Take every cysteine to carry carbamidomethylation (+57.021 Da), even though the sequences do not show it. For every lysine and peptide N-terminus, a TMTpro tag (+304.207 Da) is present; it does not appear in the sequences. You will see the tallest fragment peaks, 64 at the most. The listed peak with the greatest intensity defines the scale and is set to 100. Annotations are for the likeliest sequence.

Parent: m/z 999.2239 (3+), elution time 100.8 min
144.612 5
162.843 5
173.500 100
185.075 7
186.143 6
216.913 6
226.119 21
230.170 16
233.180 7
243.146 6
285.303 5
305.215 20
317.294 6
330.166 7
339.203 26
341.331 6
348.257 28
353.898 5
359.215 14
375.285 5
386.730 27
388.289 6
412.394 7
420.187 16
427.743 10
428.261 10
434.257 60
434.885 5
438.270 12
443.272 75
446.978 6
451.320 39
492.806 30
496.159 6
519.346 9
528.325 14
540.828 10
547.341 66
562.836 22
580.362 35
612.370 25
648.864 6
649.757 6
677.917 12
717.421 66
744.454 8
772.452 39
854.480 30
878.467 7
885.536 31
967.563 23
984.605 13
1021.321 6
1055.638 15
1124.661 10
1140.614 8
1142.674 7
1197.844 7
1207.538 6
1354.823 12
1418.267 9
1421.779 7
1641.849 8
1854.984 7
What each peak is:
m/z 226.119: internal PQ
m/z 305.215: whole tag
m/z 330.166: internal IES
m/z 339.203: internal LPQ
m/z 359.215: y3++
m/z 427.743: y4++
m/z 434.257: b1
m/z 438.270: internal PQLV
m/z 451.320: y1
m/z 519.346: a2
m/z 540.828: y6++
m/z 547.341: b2
m/z 580.362: y2
m/z 648.864: y8++
m/z 717.421: y3
m/z 744.454: a4
m/z 772.452: b4
m/z 854.480: y4
m/z 885.536: b5
m/z 967.563: y5
m/z 984.605: b6
m/z 1055.638: b7
m/z 1124.661: b8-H2O
m/z 1142.674: b8
m/z 1354.823: b10
m/z 1641.849: y11
Best candidate: ELPQLVASVIESESEILHHEK
Confidence: very high, 99%
Not ruled out: -
Mods: only the fixed ones
Precursor error: -0.8 ppm
Matched intensity: 53%
Backbone bonds with an ion: 15 of 20
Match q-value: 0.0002
Residues the ladder does not order: P3-Q4, V9-I10, E11-E13, S14-E15

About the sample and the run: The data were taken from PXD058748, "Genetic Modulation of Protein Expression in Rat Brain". Biological source: Rattus norvegicus. The protein sample was treated with trypsin for digestion. Instrument used: Orbitrap Fusion. Fragmentation used: HCD.